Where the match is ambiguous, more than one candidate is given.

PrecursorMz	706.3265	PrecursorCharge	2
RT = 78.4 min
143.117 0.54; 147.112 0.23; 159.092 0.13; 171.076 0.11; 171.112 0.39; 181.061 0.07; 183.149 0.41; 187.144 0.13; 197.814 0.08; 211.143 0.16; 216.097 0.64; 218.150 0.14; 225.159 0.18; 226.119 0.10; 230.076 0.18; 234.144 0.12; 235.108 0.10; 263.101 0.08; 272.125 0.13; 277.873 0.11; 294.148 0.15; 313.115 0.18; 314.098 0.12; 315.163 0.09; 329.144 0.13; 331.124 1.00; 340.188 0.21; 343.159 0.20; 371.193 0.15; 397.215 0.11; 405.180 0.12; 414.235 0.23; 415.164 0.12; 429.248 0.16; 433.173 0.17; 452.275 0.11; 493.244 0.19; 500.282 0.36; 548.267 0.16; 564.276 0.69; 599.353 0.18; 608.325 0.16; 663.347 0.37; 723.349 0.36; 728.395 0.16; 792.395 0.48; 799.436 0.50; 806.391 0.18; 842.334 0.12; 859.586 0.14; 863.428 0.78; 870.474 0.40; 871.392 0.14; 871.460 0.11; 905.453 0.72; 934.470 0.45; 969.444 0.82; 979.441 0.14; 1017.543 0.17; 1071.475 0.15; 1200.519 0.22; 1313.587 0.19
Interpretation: TNDFAAEVAAQM[Oxidation]K
Match confidence: fairly confident, 90%
Modified residues: oxidation on M12; Theoretical neutral mass: 1410.6449 Da; Precursor error: -4.6 ppm; Matched intensity: 41%; From protein: Elongation factor Ts (tsf, P61331); Organism: Bdellovibrio bacteriovorus; Order not shown by the fragments: T1-N2, A10-Q11
Peak labels:
y1: 147.112
b2: 216.097
internal AAE: 272.125
y2: 294.148
b3-H2O: 313.115
b3-NH3: 314.098
b3: 331.124
internal AAEV: 371.193
y3-NH3: 405.180
y4: 493.244
y5-CH4SO: 500.282
y5: 564.276
y6-CH4SO: 599.353
y6: 663.347
y7-CH4SO: 728.395
y7: 792.395
y8: 863.428
y9: 934.470

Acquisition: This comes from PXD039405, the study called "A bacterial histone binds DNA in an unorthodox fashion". Sample conditions: organism: Bdellovibrio bacteriovorus; material: cells; extract: whole cell extract; method: Q Exactive, HCD, 120 min gradient. Protease used: trypsin. Which fragmentation method? HCD.